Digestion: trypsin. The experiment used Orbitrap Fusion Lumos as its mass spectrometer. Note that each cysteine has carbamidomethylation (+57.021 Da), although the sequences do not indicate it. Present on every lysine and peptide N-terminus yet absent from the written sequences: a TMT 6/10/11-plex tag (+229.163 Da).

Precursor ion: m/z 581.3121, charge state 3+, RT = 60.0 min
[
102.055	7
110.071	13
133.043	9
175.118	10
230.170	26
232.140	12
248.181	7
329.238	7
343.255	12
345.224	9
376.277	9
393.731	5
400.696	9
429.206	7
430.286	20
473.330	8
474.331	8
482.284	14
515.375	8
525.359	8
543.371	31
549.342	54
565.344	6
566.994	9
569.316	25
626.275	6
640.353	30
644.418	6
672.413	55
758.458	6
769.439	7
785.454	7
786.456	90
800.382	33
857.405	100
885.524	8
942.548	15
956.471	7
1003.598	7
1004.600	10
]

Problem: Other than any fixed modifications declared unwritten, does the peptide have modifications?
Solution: Negative.

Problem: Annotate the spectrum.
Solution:
175.118: y1 +R
232.140: y2 +G
345.224: y3 +I
482.284: y4 +H
569.316: y5 +S
640.353: y6 +A
800.382: y7 +C
400.696: y7²⁺
857.405: y8 +G
429.206: y8²⁺
956.471: y9 +V
343.255: b1 +I
430.286: b2 +S
543.371: b3 +L
672.413: b4 +E
786.456: b5 +N
885.524: b6 +V
942.548: b7 +G
525.359: b3-H2O
515.375: a3
644.418: a4
758.458: a5
102.055: imm E
110.071: imm H
133.043: imm C(cam)
230.170: intact tag

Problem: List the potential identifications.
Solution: ISLENVGCASHIGR (0.99)

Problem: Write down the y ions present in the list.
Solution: y1, y2, y3, y4, y5, y6, y7, y8 and y9.

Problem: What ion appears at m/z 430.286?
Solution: m/z 430.286 is assigned as b2, that is, the first 2 residues (IS), charge 1+.

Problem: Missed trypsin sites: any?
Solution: Zero.